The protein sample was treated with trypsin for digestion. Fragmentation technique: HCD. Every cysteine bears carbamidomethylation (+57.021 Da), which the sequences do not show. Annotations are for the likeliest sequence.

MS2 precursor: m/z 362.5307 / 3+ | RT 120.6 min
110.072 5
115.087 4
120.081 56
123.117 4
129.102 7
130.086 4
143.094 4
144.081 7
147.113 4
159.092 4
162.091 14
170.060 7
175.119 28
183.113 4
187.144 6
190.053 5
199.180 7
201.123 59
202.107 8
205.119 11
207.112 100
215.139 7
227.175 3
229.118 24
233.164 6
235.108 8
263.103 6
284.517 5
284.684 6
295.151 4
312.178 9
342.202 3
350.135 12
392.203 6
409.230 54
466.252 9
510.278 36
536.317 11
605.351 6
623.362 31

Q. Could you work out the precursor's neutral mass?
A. It is 1084.570 Da, since (m/z − 1.00728) × 3 gives that value.

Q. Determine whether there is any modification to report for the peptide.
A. No, nothing to report.

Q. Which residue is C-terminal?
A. That is arginine (R).

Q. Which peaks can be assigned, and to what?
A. y1 +R 175.12, y2 +H 312.18, y3 +P 409.23, y3 2+ 205.12, y4 +T 510.28, y5 +L 623.36, b2 +SF 235.11, b3 +D 350.14, y2-NH3 295.15, y3-NH3 392.20, y5-H2O 605.35, a2 207.11, int LT-CO 187.14, int LL-CO 199.18, int DL-CO 201.12, int LT 215.14, int LL 227.18, int DL 229.12, int FD 263.10, int DLL 342.20, H immonium 110.07, F immonium 120.08

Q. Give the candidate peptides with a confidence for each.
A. SFDLLTPHR (prob. 0.99)

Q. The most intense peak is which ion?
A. m/z 207.112 = a2; the first 2 residues (SF), charge 1+, minus CO.

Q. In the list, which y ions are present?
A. y1, y2, y3, y4 and y5.

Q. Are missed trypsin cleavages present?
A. None were missed.